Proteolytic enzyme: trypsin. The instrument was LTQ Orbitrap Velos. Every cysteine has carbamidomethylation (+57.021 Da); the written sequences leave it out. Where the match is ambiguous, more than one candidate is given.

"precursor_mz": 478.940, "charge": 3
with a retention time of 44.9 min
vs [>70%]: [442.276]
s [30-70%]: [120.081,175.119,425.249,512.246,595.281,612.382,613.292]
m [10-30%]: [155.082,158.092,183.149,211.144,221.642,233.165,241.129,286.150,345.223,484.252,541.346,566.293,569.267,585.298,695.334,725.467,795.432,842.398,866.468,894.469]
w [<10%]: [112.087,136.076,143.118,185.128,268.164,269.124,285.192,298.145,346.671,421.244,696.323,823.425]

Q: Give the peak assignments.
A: y1 = 175.12, y3 = 345.22, y4 = 442.28, y4(2+) = 221.64, y5 = 541.35, y6 = 612.38, y7 = 725.47, b2 = 286.15, b4 = 512.25, b5 = 613.29, b7 = 823.43, b8 = 894.47, y1-17 = 158.09, y4-17 = 425.25, b2-17 = 269.12, b5-18 = 595.28, b5-18(2+) = 298.15, b6-18(2+) = 346.67, a4 = 484.25, a5 = 585.30, a7 = 795.43, a8 = 866.47, PG internal = 155.08, PL-28 internal = 183.15, LA internal = 185.13, PL internal = 211.14, AVP internal = 268.16, imm(R-17) = 112.09

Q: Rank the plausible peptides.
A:
#1 REPETPLAVPGLR	0.99

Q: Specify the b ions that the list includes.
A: b2, b4, b5, b7 and b8.